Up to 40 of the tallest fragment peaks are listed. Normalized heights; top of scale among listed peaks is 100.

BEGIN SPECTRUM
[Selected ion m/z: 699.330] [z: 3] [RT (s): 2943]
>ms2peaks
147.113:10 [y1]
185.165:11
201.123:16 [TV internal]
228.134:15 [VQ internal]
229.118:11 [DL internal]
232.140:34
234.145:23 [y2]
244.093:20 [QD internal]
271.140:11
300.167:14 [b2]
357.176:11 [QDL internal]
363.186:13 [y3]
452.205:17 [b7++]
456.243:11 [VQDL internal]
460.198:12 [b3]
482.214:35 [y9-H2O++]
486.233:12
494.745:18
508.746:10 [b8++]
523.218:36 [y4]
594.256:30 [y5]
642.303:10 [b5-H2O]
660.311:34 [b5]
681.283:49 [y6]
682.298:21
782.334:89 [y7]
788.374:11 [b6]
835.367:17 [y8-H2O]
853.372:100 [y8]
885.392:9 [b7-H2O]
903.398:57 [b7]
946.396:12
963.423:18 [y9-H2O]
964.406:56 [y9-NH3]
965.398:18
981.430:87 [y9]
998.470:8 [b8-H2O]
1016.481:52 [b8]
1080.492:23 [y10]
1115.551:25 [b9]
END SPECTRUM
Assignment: GK[+114.0429]C[+57.0215]TVQDLVQATSAC[+57.0215]ESK (confidence 99%)
PTMs: a diglycine remnant of ubiquitin on K2, carbamidomethylation on C3 and carbamidomethylation on C15
Molecular formula: C83H142N26O33S2
Explained intensity: 87%
Backbone bonds with an ion: 15 of 17
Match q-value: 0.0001
Species: Mus musculus
Measured neutral mass: 2094.968 Da

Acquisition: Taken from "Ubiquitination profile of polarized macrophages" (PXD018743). Sampled organism(s): Mus musculus. Sample conditions: material: macrophages; treatment: interleukin-4; extract: K-ε-GG ubiquitin remnant peptide enrichment. The digestion used trypsin. These are HCD spectra acquired on Q Exactive.